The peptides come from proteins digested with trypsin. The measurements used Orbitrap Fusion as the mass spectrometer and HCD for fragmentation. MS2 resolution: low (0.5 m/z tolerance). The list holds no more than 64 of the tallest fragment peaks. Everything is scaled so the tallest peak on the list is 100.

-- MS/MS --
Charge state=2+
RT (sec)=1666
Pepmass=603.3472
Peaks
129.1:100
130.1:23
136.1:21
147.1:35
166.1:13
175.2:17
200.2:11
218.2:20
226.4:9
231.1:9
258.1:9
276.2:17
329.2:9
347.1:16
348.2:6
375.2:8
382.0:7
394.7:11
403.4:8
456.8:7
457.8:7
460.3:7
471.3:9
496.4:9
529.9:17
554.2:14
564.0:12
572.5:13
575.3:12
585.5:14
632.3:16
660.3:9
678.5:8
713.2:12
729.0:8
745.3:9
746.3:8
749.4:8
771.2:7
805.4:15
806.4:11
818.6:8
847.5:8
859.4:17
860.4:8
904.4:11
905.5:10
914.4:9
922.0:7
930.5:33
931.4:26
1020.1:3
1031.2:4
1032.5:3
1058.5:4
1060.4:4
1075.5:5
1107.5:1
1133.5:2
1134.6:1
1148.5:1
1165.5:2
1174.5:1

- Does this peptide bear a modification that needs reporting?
  None.

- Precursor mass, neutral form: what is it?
  Evaluating 2 × (m/z − 1.00728) gives 1204.680 Da.

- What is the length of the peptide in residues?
  The peptide is 11 residues long.

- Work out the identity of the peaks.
  y1+ at 147.1, y2+ at 218.2, y4+ at 460.3, y6+ at 632.3, y7+ at 745.3, y9+ at 930.5, y10+ at 1058.5, y10++ at 529.9, b2+ at 276.2, y1-H2O+ at 129.1, y2-H2O+ at 200.2, y9-H2O++ at 456.8, b2-H2O+ at 258.1, b3-H2O+ or y3-H2O+ at 329.2, y3+ or b3+ at 347.1, y8+ or b8+ at 859.4

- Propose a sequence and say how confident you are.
  #1 FKANITALEAK (99%)

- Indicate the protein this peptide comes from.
  Myosin-9 (myh9.L, O93522), residues 1805 to 1815; it is shared, with other genes numbering 2.